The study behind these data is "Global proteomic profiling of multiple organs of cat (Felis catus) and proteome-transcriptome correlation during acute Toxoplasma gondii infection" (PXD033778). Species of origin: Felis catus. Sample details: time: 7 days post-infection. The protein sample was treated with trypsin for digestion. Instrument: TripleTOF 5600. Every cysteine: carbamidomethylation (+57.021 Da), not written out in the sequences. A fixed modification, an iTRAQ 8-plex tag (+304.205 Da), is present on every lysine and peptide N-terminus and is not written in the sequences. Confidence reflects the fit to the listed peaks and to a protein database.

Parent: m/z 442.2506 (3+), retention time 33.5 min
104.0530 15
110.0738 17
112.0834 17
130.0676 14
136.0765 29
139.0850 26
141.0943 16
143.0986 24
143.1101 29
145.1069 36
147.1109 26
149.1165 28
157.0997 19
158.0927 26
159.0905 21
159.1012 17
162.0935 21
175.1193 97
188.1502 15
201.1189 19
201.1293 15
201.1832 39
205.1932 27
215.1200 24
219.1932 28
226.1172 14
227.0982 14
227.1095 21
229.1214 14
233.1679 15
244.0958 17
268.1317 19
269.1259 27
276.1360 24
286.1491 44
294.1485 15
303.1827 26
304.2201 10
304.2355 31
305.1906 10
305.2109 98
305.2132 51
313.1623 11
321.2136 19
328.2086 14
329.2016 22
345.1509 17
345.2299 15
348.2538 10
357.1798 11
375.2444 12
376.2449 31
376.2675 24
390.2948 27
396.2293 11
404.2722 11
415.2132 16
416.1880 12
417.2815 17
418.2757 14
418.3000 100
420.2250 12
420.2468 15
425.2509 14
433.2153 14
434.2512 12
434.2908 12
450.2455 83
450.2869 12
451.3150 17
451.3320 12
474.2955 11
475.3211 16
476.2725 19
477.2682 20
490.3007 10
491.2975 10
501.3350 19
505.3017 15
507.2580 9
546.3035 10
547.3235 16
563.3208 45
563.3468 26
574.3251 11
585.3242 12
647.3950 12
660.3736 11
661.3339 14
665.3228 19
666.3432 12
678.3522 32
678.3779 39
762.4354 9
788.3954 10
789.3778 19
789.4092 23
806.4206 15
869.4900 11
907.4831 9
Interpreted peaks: 158.0927 y1-NH3, 175.1193 y1, 286.1491 y2-NH3, 303.1827 y2, 305.2132 whole tag, 357.1798 internal QDI, 390.2948 a1, 418.3000 b1, 433.2153 y3-NH3, 450.2455 y3, 501.3350 b2-H2O, 546.3035 y4-NH3, 563.3208 y4, 647.3950 b3, 661.3339 y5-NH3, 678.3522 y5, 762.4354 b4, 788.3954 y6-H2O, 789.3778 y6-NH3, 806.4206 y6
Candidate: ITQDIFQR (99%)
Monoisotopic mass: 1323.7454 Da
Error: -11.6 ppm
Matched intensity: 31%
Cleavages seen: 7 of 7
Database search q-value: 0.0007
Source protein: Methionine--tRNA ligase, cytoplasmic (MARS1, A0ABI7YV69)
Location: 365-372
Taxon: Felis catus
Precursor neutral mass: 1323.730 Da
Order not fixed by the main ion series: none